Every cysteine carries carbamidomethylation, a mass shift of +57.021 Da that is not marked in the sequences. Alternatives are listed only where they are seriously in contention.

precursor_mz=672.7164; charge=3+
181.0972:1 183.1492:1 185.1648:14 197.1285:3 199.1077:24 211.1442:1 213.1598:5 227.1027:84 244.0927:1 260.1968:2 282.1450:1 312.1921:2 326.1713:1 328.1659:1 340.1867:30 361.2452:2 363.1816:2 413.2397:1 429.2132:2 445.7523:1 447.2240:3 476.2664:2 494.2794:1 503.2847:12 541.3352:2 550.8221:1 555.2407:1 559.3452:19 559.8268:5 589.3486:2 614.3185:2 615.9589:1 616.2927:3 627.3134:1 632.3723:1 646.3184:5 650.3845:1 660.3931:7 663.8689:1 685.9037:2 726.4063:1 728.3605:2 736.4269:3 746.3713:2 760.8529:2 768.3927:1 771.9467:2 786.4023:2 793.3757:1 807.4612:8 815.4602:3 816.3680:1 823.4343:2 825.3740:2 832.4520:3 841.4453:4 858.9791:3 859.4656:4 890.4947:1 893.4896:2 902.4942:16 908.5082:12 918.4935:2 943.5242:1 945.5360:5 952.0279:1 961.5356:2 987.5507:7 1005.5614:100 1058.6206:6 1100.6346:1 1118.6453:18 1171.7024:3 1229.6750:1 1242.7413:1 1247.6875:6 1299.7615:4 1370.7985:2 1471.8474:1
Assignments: a2 at 185.1648; b2 at 213.1598; y2 at 260.1968; y4 at 476.2664; y5 at 632.3723; y12++ at 650.3845; y13++ at 685.9037; y14++ at 736.4269; y15++ at 771.9467; y16++ at 815.4602; y7 at 832.4520; y17++ at 858.9791; y18-H2O++ at 893.4896; y18++ at 902.4942; y8 at 945.5360; y19++ at 952.0279; y9 at 1058.6206; y10 at 1171.7024; y11 at 1242.7413; y12 at 1299.7615; y13 at 1370.7985; y14 at 1471.8474
Best hit: LVSSSATAGAIILAERESIK 99%
Mods: none
Formula: C87H154N24O30
Precursor error: +0.5 ppm
Matched intensity: 17%
Bonds covered: 16 of 19
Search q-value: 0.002
Source protein: Putative mitochondrion protein (CTHT_0058180, G0SCR7)
Residues: 56-75
Taxon: Chaetomium thermophilum
Neutral mass: 2015.127 Da
Specificity: one end was not made by the enzyme
Stretches of unproven order: A14-E15, E17-S18, I19-K20

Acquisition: The sample was taken from Thermochaetoides thermophila. Recorded for this sample: material: purified mitochondrial complex I. The digesting enzyme was trypsin. Setup: Orbitrap Fusion Lumos, HCD.